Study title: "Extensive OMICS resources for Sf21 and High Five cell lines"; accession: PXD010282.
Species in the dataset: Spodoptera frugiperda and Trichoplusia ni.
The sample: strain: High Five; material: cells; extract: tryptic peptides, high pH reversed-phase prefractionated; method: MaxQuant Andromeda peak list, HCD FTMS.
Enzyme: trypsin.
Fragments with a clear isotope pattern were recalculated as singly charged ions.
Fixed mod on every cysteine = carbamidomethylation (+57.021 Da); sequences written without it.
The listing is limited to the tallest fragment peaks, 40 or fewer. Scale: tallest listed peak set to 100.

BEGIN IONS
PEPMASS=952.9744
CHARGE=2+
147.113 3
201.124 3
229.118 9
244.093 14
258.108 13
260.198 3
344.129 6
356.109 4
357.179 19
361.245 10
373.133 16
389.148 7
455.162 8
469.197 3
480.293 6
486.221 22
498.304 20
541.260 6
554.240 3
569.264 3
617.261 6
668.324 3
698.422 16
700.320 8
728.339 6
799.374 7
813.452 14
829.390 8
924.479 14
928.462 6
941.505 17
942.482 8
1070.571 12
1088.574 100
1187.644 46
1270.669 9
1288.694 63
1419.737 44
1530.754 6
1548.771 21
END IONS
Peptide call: LDQEMTVFQDSLHTLK
Reliability: near certain, 99%
Modified residues: none; Calculated mass: 1903.9350 Da; Intensity explained: 88%; Bonds covered: 13 of 15; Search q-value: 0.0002; Protein match: Prefoldin subunit 5-like (LOC113507712, A0A7E5X235); Order not shown by the fragments: L1-D2, S11-L12
Annotation:
- y9, 1088.57
- y11, 1288.69
- y10, 1187.64
- y12, 1419.74
- b4, 486.22
- y13, 1548.77
- y4, 498.30
- b3, 357.18
- y8, 941.51
- y6, 698.42
- int. DQE, 373.13
- int. DQ, 244.09
- y8-17, 924.48
- y7, 813.45
- int. QE, 258.11
- y9-18, 1070.57
- y3, 361.25
- b2, 229.12
- y11-18, 1270.67
- b7-18, 799.37
- int. QEM, 389.15
- b5, 617.26
- y4-18, 480.29
- y13-18, 1530.75
- a2, 201.12
- b4-17, 469.20
- y2, 260.20
- y1, 147.11